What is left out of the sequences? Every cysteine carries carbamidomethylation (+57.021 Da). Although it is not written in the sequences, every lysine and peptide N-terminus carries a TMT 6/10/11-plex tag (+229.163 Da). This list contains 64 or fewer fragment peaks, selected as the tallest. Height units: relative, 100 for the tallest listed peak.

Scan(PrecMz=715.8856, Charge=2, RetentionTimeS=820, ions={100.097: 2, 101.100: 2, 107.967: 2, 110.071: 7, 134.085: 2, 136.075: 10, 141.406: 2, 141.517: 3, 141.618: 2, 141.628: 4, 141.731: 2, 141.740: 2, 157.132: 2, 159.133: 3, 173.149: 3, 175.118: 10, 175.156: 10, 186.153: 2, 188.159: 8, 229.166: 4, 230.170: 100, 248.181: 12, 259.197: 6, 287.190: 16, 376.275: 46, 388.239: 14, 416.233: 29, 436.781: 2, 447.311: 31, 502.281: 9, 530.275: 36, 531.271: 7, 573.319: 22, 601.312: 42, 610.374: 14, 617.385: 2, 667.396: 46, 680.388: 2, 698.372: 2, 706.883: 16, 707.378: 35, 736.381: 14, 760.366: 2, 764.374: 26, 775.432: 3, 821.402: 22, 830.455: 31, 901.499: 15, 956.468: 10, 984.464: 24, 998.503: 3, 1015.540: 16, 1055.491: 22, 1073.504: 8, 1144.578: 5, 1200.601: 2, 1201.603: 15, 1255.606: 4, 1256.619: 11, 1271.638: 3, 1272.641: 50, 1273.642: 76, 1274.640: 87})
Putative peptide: GENAYGYAK (confidence 99%)
PTMs: only the fixed ones
Chemical formula: C59[13C]8H101N13[15N]2O19
Calculated mass: 1429.7607 Da
Precursor error: -2.8 ppm
Intensity explained: 65%
Cleavages seen: 8 of 8
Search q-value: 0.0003
Organism: Qipengyuania flava
Peak annotations: 376.275 = y_1 +K; 447.311 = y_2 +A; 610.374 = y_3 +Y; 667.396 = y_4 +G; 830.455 = y_5 +Y; 901.499 = y_6 +A; 1015.540 = y_7 +N; 1144.578 = y_8 +E; 287.190 = b_1 +G; 416.233 = b_2 +E; 530.275 = b_3 +N; 601.312 = b_4 +A; 764.374 = b_5 +Y; 821.402 = b_6 +G; 984.464 = b_7 +Y; 1055.491 = b_8 +A; 998.503 = y_7-NH3; 259.197 = a_1; 388.239 = a_2; 502.281 = a_3; 573.319 = a_4; 736.381 = a_5; 956.468 = a_7; 706.883 = p-H2O++; 707.378 = p-NH3++; 136.075 = Y immonium; 230.170 = whole tag

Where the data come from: The specimen is from Qipengyuania flava. Experimental condition: strain: 21-3; genome: CP032228; material: cells; genotype: wild type; medium: 2216E marine broth in artificial seawater. Enzyme used for proteolysis: trypsin. The fragmentation method was HCD, and the measurements were made on Q Exactive Plus.